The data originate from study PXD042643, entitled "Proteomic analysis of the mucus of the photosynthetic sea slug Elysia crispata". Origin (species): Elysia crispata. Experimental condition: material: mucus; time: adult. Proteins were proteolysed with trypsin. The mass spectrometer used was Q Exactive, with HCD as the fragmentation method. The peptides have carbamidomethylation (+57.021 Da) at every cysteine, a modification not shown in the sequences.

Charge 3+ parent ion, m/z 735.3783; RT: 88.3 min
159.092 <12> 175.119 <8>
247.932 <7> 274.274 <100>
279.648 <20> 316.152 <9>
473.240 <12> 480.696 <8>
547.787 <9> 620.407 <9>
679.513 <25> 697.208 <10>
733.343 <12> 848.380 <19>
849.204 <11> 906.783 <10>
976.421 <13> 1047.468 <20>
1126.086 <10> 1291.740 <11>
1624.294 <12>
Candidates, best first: {"SDLIQLFNLLAQDEQDSVR": "90%"}
Mods: none | Formula: C95H154N26O34 | Calculated monoisotopic mass: 2203.1121 Da | Precursor error: +0.5 ppm | Bonds covered: 6 of 18 | Taxon: Elysia crispata
Ions assigned:
- y1, 175.12
- b3, 316.15
- y6, 733.34
- y7, 848.38
- y8, 976.42
- y9, 1047.47